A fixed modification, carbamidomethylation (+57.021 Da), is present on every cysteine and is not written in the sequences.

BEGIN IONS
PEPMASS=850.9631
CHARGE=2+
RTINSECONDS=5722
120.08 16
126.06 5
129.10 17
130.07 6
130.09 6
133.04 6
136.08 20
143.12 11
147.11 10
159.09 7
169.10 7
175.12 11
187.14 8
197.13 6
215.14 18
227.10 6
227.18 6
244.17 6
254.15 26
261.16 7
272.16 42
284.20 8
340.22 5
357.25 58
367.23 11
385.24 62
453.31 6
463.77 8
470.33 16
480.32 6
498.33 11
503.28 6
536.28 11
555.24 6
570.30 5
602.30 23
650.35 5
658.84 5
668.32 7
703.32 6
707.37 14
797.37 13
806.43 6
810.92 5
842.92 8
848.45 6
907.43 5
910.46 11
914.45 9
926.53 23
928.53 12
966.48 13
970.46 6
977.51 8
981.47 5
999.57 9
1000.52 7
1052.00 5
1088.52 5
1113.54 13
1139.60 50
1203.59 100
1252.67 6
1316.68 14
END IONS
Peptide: LTGIIPEEQAIELM[Oxidation]K
Assignment confidence: 99%
Also possible: -
Monoisotopic mass: 1699.9066 Da | Explained intensity: 65% | Bonds covered: 8 of 14 | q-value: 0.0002 | Order not shown by the fragments: L1-T2, P6-E7, Q9-I11, E12-M14
Matched peaks: y1-H2O 129.10; y1-NH3 130.09; y1 147.11; a2 187.14; b2-H2O 197.13; b2 215.14; internal PE 227.10; internal II 227.18; a3 244.17; b3-H2O 254.15; b3 272.16; internal GII 284.20; a4 357.25; b4-H2O 367.23; b4 385.24; a5 470.33; b5-H2O 480.32; b5 498.33; y4 536.28; internal PEEQA 555.24; y10-CH4SO++ 570.30; y10++ 602.30; y11++ 658.84; internal PEEQAI 668.32; y7 848.45; y8 977.51; y10-CH4SO 1139.60; y10 1203.59; y11 1316.68
Likely co-fragmented peptide: ITNNM[Oxidation]FCVGFLEGGK (2+, m/z 851.89): y3 261.16; y5 503.28; y6 650.35; y7 707.37; y9 966.48; y10 1113.54

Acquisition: The digest was prepared with trypsin.